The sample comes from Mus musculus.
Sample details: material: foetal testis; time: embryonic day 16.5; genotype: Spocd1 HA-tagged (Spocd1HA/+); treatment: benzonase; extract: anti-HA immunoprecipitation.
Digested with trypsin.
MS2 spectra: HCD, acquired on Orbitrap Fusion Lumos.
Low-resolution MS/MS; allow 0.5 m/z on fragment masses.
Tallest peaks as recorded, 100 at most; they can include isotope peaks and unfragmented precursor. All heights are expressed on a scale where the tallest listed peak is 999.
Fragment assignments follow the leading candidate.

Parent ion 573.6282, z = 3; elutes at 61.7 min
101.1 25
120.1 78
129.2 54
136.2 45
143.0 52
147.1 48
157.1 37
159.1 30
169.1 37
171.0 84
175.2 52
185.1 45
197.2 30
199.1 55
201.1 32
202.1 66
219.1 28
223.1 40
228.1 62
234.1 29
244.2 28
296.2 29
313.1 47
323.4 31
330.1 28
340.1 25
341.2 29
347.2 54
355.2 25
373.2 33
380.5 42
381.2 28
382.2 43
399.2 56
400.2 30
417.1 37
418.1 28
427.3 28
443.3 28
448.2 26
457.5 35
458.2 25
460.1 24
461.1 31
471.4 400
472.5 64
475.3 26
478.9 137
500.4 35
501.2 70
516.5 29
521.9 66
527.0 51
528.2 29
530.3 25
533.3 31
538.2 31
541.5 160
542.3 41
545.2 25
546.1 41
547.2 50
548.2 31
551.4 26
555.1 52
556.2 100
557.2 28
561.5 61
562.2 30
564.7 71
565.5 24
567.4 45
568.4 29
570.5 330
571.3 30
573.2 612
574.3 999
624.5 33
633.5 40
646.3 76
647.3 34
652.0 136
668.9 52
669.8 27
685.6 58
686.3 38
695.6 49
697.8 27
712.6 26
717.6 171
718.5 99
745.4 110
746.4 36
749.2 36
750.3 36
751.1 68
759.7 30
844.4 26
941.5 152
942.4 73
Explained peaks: 175.2 y1 +R | 547.2 y4 +EKD | 646.3 y5 +V | 745.4 y6 +V | 373.2 y6^2+ | 844.4 y7 +V | 941.5 y8 +P | 471.4 y8^2+ | 521.9 y9^2+ +T | 570.5 y10^2+ +P | 652.0 y11^2+ +Y | 695.6 y12^2+ +S | 759.7 y13^2+ +Q | 202.1 b2 +SN | 330.1 b3 +Q | 417.1 b4 +S | 157.1 y1-H2O | 185.1 b2-NH3 | 313.1 b3-NH3 | 399.2 b4-H2O | 562.2 b5-H2O | 478.9 b9-H2O^2+ | 136.2 immonium Y | 647.3 y5 13C | 746.4 y6 13C | 942.4 y8 13C
Candidates:
1) SNQSYPTPVVVEKDR 99%
Modifications: none; Precursor error: -0.4 ppm; Matched intensity: 31%; Cleavages seen: 11 of 14; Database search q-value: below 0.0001; Protein match: RCC1 and BTB domain-containing protein 2 (Rcbtb2, Q99LJ7); Protein positions: 295-309; Species: Mus musculus; Precursor neutral mass: 1717.863 Da